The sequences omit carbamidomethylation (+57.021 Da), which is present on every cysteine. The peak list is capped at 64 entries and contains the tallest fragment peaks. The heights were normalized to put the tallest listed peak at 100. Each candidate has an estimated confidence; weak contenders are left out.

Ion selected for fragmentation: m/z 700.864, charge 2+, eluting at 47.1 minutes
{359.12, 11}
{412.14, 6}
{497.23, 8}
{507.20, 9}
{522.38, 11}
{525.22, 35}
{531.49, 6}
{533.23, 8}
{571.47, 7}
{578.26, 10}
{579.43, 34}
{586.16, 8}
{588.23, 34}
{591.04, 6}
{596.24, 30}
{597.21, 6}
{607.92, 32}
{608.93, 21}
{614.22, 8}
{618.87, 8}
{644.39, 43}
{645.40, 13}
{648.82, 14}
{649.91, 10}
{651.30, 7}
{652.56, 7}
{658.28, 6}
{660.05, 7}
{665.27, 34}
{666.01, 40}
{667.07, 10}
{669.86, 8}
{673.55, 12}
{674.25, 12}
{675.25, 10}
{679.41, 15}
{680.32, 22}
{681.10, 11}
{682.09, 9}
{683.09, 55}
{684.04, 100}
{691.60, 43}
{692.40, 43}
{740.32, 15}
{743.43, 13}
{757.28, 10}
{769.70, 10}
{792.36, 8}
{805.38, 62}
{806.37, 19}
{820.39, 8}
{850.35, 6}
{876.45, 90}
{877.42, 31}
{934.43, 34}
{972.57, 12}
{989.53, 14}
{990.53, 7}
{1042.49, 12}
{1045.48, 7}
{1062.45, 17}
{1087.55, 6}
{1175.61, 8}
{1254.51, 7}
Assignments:
  359.12 y3
  412.14 b5
  497.23 a6
  507.20 b6-H2O
  525.22 b6
  578.26 b7-H2O
  579.43 y11++
  596.24 b7
  597.21 b7 isotope
  607.92 y12++
  691.60 p-H2O++
  792.36 b9
  805.38 y7
  806.37 y7 isotope
  876.45 y8
  877.42 y8 isotope
  972.57 y9-NH3
  989.53 y9
  990.53 y9 isotope
  1042.49 b11
ID: DAGPAIAPVSYPSR
ID confidence: almost certain
Mods: none; Molecular formula: C62H97N17O20; Matched intensity: 39%; Bond coverage: 7 of 13; Residues whose order the peaks leave open: D1-A2, P4-A5, P8-V9, S10-Y11, P12-R14

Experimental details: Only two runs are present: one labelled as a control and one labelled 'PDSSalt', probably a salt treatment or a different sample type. The proteins had been digested by trypsin. Fragmentation mode: CID. Low-resolution MS/MS; allow 0.5 m/z on fragment masses.